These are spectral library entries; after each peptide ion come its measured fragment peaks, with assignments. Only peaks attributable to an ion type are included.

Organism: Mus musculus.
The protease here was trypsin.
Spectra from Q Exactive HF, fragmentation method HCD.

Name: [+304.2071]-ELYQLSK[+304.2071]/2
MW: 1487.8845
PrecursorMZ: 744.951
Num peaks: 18
136.076 14 imm. Y
305.214 50 whole tag
405.212 9 int(LYQ)
406.262 31 a1
434.257 100 b1
451.320 86 y1
519.347 14 a2
538.352 54 y2
547.341 50 b2
651.437 29 y3
682.409 17 a3
710.405 35 b3
762.466 9 y4-NH3
779.495 9 y4
810.468 7 a4
838.464 52 b4
942.557 8 y5
951.548 17 b5
Certainty: almost certain

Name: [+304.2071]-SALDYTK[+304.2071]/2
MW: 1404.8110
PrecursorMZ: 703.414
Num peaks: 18
136.076 6 imm. Y
305.215 70 whole tag
364.251 14 a1
392.247 56 b1
435.289 12 a2
445.273 10 b2-H2O
451.320 91 y1
463.284 41 b2
548.373 18 a3
552.368 36 y2
576.368 30 b3
691.395 100 b4
715.432 46 y3
826.462 7 a5
830.459 17 y4
854.458 22 b5
943.542 12 y5
955.509 12 b6
Certainty: almost certain

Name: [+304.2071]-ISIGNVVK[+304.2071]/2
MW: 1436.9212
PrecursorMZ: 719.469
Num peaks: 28
172.072 3 int(GN)
173.129 3 int(SI-CO)
201.124 3 int(SI)
271.140 6 int(GNV)
305.214 56 whole tag
372.188 3 int(SIGN)
390.304 63 a1
418.298 90 b1
451.320 100 y1
477.336 5 a2
487.320 20 b2-H2O
505.331 52 b2
550.389 48 y2
590.420 10 a3
600.404 11 b3-H2O
618.415 18 b3
649.457 14 y3
675.437 16 b4
746.474 2 y4-NH3
761.486 6 a5
763.500 7 y4
789.479 48 b5
820.521 29 y5
860.552 11 a6
888.548 37 b6
933.605 7 y6
987.616 21 b7
1020.638 17 y7
Certainty: almost certain